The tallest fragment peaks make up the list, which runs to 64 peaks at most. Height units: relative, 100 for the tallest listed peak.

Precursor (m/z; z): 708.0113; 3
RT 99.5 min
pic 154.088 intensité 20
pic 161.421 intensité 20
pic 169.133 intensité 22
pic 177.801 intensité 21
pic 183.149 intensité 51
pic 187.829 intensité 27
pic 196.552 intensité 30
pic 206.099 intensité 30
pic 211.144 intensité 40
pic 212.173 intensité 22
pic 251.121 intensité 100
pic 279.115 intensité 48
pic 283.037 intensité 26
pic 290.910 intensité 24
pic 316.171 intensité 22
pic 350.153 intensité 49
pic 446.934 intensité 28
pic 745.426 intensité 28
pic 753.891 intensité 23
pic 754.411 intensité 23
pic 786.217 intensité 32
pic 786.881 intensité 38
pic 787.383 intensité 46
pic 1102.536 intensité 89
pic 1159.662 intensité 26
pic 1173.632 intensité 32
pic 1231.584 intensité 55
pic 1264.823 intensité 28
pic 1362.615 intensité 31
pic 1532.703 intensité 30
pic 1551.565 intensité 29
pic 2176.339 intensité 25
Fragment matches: 1102.536 y9, 1231.584 y10, 1362.615 y11, 786.881 y13++, 279.115 b2, 350.153 b3, 251.121 a2, 787.383 y13++ 13C
Sequence: MFAVTPLMEPVERDEETK (very likely)
Mods: none | Share of listed intensity explained: 41% | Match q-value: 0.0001 | Observed mass: 2121.012 Da | Residues whose order the peaks leave open: M1-F2, V4-T5, P6-L7, P10-K18

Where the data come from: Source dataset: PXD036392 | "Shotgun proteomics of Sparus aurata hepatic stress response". The sample was obtained from Sparus aurata. The sample: material: liver; trial: net handling; time: 45 days. Protease used: trypsin. Mass spectrometer: Q Exactive.